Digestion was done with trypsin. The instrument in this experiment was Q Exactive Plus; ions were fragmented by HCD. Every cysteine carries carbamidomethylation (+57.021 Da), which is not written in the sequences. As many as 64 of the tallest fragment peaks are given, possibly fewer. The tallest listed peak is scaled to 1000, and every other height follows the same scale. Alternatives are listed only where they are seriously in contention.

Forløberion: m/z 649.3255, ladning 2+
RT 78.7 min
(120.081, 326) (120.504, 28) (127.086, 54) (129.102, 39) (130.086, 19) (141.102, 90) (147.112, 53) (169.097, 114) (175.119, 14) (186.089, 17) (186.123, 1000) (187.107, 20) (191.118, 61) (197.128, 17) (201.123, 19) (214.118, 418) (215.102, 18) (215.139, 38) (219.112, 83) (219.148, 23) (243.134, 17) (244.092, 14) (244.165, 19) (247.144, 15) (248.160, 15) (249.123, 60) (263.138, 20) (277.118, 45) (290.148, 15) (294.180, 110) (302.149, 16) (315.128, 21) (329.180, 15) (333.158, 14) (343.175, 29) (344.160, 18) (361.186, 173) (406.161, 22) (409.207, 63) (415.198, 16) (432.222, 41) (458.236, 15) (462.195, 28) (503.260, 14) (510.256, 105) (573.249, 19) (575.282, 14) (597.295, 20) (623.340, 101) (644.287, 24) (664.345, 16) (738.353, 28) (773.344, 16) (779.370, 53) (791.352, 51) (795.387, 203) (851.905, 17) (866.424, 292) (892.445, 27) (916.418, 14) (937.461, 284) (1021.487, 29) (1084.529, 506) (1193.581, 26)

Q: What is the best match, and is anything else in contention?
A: NVFAAGDITDFK
Match confidence: 0.99

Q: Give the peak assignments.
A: y1 147.112, y2 294.180, y3 409.207, y4 510.256, y5 623.340, y7 795.387, y8 866.424, y9 937.461, y10 1084.529, b2 214.118, b3 361.186, b4 432.222, b5 503.260, y1-18 129.102, y1-17 130.086, b3-18 343.175, b3-17 344.160, b4-17 415.198, a2 186.123, FA-28 internal 191.118, IT-18 internal 197.128, IT internal 215.139, FA internal 219.112, VF-28 internal 219.148, AGD internal 244.092, VF internal 247.144, FAA internal 290.148, AAGD internal 315.128, imm(F) 120.081

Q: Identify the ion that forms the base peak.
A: m/z 186.123, ion a2, the first 2 residues (NV), charge 1+, minus CO.